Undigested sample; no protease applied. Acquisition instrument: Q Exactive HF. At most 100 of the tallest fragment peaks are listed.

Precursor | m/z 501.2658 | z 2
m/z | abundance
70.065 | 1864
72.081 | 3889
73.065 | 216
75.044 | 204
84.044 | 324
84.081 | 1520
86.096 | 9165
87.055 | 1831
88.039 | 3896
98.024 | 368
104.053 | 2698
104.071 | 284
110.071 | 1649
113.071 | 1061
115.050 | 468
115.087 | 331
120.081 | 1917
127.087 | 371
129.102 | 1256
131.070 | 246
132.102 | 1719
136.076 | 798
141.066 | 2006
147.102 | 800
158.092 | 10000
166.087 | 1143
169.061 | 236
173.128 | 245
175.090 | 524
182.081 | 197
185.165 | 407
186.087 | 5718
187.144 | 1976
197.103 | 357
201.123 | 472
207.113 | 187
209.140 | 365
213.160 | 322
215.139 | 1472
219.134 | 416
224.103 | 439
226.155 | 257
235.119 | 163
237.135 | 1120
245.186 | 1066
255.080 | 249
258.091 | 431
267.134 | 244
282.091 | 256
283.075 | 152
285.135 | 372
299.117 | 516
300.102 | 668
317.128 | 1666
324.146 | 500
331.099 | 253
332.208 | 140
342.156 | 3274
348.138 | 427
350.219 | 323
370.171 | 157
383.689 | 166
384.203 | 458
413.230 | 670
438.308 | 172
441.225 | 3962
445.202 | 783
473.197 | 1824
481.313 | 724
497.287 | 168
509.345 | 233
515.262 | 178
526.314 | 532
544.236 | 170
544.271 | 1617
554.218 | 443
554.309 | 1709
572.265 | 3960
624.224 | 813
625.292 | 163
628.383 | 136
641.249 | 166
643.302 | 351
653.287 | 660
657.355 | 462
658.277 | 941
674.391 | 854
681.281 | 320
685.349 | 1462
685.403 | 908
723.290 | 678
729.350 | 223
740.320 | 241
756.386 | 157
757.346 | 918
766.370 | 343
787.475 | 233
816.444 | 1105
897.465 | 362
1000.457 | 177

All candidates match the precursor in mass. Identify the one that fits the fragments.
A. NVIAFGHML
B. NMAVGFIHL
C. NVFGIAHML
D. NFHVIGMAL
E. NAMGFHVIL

Final answer: E, NAMGFHVIL. Number of matched b and y ions: 1 for A, 3 for B, 1 for C, 1 for D and 10 for E.

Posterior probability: 99%
Fragment annotation: {"imm. V": 72.081, "imm. L/I": 86.096, "a1": 87.055, "imm. M": 104.053, "imm. H": 110.071, "imm. F": 120.081, "y1": 132.102, "a2": 158.092, "b2-NH3": 169.061, "int VI-CO": 185.165, "b2": 186.087, "int HV-CO": 209.140, "int VI": 213.160, "int HV": 237.135, "y2": 245.186, "int FH": 285.135, "b3-H2O": 299.117, "b3-NH3": 300.102, "b3": 317.128, "int GFH": 342.156, "int HVI": 350.219, "b7-H2O(2+)": 370.171, "int FHV": 384.203, "int GFHV": 441.225, "int MGFH": 473.197, "y4": 481.313, "int FHVI": 497.287, "y5": 628.383, "b6-NH3": 641.249, "b6": 658.277, "y6": 685.403, "a7": 729.350, "b7-NH3": 740.320, "b7": 757.346, "y7": 816.444}